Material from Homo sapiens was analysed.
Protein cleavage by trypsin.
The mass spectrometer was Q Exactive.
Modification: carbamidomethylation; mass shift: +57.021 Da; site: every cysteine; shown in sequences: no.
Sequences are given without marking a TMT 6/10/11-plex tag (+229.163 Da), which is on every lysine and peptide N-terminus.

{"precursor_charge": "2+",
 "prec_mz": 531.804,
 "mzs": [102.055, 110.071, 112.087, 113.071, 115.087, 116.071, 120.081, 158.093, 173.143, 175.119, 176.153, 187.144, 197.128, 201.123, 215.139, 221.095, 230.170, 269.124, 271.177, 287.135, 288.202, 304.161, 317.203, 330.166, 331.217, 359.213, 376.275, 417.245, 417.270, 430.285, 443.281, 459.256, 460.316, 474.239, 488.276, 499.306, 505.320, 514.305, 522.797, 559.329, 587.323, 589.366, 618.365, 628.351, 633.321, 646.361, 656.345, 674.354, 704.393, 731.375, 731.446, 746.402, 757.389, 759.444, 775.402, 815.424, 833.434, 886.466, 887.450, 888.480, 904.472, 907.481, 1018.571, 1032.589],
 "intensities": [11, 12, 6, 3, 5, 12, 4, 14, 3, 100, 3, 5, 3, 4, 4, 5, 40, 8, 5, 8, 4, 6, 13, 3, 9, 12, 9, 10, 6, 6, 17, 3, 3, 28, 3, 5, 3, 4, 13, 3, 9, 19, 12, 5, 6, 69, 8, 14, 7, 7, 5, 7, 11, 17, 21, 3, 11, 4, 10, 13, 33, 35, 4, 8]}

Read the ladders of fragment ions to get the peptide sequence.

The precursor has m/z 531.804 and charge 2+, which gives a neutral mass of 1061.593 Da.

y ions read from the C-terminal end; the starting point is water plus a proton (19.018):
y1 175.119: +156.101 = R
y2 288.202: +113.083 = L/I
y 589.366: +301.164 = an unread stretch
y 704.393: +115.027 = D
Delta mass, final y ion to intact peptide (MH+): 358.21 = E with the terminal +229.16

b ladder from the N-terminus, baseline proton = 1.007:
b1 359.213: +358.206 = E with the terminal +229.16
b2 474.239: +115.026 = D
b3 587.323: +113.084 = L/I
b4 674.354: +87.031 = S
b5 775.402: +101.048 = T
b6 888.480: +113.078 = L/I
From the last b ion up to MH+ less water: 156.11 = R

EDLSTLR, calculated mass 1061.592 Da, is the peptide that was matched. The steps do not tell L from I, so the letters chosen there are not shown by the ladders.

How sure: probable
Peak labels:
mz,ion
102.06,imm(E)
112.09,imm(R-NH3)
158.09,y1-NH3+
175.12,y1+
230.17,intact tag
271.18,y2-NH3+
288.20,y2+
331.22,a1+
359.21,b1+
459.26,y4-NH3+
474.24,b2+
522.80,p-H2O++
559.33,a3+
587.32,b3+
589.37,y5+
646.36,a4+
656.35,b4-H2O+
674.35,b4+
704.39,y6+
757.39,b5-H2O+
775.40,b5+
888.48,b6+